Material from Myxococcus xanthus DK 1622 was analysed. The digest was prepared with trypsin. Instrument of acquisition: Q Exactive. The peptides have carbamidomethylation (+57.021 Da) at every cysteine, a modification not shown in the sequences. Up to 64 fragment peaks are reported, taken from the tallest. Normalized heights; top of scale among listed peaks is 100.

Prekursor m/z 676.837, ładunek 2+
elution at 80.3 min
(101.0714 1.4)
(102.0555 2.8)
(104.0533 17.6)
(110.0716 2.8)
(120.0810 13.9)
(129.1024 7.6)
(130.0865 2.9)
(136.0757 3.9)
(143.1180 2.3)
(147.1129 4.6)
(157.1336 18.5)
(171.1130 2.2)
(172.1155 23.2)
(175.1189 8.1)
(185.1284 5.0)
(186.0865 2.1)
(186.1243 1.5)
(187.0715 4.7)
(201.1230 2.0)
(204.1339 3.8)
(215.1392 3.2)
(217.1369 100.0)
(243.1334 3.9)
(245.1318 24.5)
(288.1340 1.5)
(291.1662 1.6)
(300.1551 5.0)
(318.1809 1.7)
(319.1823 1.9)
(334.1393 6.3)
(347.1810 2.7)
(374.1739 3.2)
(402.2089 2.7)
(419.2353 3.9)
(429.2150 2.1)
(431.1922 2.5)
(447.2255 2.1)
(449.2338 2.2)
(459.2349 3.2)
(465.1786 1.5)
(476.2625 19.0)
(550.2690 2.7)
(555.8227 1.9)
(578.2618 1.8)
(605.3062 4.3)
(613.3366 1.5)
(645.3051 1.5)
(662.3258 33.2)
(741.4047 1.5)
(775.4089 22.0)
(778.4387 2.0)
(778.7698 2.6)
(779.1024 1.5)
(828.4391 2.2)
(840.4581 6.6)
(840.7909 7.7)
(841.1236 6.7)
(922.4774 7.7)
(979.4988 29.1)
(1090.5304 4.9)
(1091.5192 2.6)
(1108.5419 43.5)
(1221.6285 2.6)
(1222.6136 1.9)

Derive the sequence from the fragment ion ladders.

The neutral mass is 1351.659 Da for the 2+ precursor at m/z 676.837.

y fragments, read from the C-terminus, starting with one water and one proton (19.018):
y1 175.1189: +156.1011 = R
y3 419.2353: +244.1164 = a gap that fits F + P, or L/I + M (order open)
y4 476.2625: +57.0272 = G
y5 605.3062: +129.0437 = E
y6 662.3258: +57.0196 = G
y7 775.4089: +113.0831 = L/I
y8 922.4774: +147.0685 = F
y9 979.4988: +57.0214 = G
y10 1108.5419: +129.0431 = E
y11 1221.6285: +113.0866 = L/I
Interval from the last y ion to the full peptide (MH+): 131.04 = M

From a start of one proton (1.007), the b ions read from the N-terminal end:
b2 245.1318: +244.1245 = a gap that fits F + P, or L/I + M (order open)
b3 374.1739: +129.0421 = E
b4 431.1922: +57.0183 = G
b5 578.2618: +147.0696 = F

Reading, N- to C-terminus: MLEGFLGEG{244.1164}R (unresolved stretches are given as masses). I and L are not distinguished.

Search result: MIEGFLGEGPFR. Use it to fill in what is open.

244.1164: PF, 244.121 by calculation
Total: 1351.659 Da calculated, 1351.659 Da from the precursor.

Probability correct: 0.99
Annotation: 175.1189 = y1 +R | 419.2353 = y3 +PF | 476.2625 = y4 +G | 605.3062 = y5 +E | 662.3258 = y6 +G | 775.4089 = y7 +L | 922.4774 = y8 +F | 979.4988 = y9 +G | 1108.5419 = y10 +E | 1221.6285 = y11 +I | 245.1318 = b2 +MI | 374.1739 = b3 +E | 431.1922 = b4 +G | 578.2618 = b5 +F | 402.2089 = y3-NH3 | 459.2349 = y4-NH3 | 645.3051 = y6-NH3 | 1090.5304 = y10-H2O | 1091.5192 = y10-NH3 | 217.1369 = a2 | 550.2690 = a5 | 143.1180 = int(LG-CO) | 171.1130 = int(LG) | 187.0715 = int(EG) | 215.1392 = int(IE-CO) | 243.1334 = int(IE) | 300.1551 = int(IEG) | 318.1809 = int(GFL) | 334.1393 = int(EGF) | 447.2255 = int(IEGF) | 102.0555 = immonium E | 104.0533 = immonium M | 120.0810 = immonium F